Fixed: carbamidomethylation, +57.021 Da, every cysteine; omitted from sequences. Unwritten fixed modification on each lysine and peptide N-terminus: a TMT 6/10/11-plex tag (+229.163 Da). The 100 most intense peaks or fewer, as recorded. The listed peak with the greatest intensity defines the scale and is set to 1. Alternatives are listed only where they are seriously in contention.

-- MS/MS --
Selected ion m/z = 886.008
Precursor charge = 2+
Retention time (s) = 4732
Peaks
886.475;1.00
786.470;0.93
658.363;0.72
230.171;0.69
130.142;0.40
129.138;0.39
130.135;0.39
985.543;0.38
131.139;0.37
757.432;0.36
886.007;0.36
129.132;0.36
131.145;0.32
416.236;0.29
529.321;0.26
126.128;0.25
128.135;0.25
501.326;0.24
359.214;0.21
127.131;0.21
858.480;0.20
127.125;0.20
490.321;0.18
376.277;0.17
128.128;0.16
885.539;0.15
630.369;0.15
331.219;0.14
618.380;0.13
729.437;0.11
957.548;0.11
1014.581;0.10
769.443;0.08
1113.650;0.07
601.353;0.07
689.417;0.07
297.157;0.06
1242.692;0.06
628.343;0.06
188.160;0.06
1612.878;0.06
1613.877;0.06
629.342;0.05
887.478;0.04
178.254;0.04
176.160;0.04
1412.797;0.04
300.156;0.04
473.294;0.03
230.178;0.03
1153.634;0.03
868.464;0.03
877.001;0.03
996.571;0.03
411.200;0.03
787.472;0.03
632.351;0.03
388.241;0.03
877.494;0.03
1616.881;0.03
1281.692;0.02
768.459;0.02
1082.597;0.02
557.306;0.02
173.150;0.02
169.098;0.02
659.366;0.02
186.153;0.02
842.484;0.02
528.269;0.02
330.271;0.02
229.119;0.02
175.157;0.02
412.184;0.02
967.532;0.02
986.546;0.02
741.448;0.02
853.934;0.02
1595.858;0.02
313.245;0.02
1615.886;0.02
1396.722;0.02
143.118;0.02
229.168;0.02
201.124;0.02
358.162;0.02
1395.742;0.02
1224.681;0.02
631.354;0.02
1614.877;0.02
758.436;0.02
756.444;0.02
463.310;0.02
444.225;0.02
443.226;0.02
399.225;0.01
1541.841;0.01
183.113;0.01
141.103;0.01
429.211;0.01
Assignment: EGIEVEVPAQNK
Estimated confidence: very high
Explained intensity: 81%
Backbone bonds with an ion: 10 of 11
From protein: Large ribosomal subunit protein uL6 (rplF, B8G1Y1)
Position in protein: 119-130
Measured neutral mass: 1770.001 Da
Termini: one end was not made by the enzyme
Residues whose order the peaks leave open: E6-V7
Ions assigned: 126.128 (tag reporter); 127.125 (tag reporter); 127.131 (tag reporter); 128.128 (tag reporter); 128.135 (tag reporter); 129.132 (tag reporter); 129.138 (tag reporter); 130.135 (tag reporter); 130.142 (tag reporter); 131.139 (tag reporter); 131.145 (tag reporter); 141.103 (int(PA-28)); 169.098 (int(PA)); 201.124 (int(EV-28)); 229.119 (int(EV)); 230.171 (intact tag); 297.157 (int(PAQ)); 300.156 (int(GIE)); 331.219 (a1); 358.162 (int(EVE)); 359.214 (b1); 376.277 (y1); 388.241 (a2); 399.225 (int(GIEV)); 411.200 (int(PAQN)); 416.236 (b2); 473.294 (y2-17); 490.321 (y2); 501.326 (a3); 529.321 (b3); 601.353 (y3-17); 618.380 (y3); 630.369 (a4); 658.363 (b4); 659.366 (b4 13C); 689.417 (y4); 729.437 (a5); 757.432 (b5); 758.436 (b5 13C); 769.443 (y5-17); 786.470 (y5); 787.472 (y5 13C); 868.464 (b6-18); 877.001 (precursor-18(2+)); 886.007 (precursor(2+)); 957.548 (a7); 967.532 (b7-18); 985.543 (b7); 986.546 (b7 13C); 996.571 (y7-18); 1014.581 (y7); 1082.597 (b8); 1113.650 (y8); 1153.634 (b9); 1224.681 (y9-18); 1242.692 (y9); 1281.692 (b10); 1395.742 (b11); 1412.797 (y11)

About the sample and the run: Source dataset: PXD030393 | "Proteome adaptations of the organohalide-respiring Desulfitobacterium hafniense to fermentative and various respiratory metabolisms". The material is from Desulfitobacterium hafniense DCB-2. Sample details: strain: DCB-2; material: cells; extract: OFF-Gel peptide fraction; fraction: 01. Proteins were subjected to digestion with trypsin. Data were collected with HCD fragmentation on Orbitrap Fusion Lumos.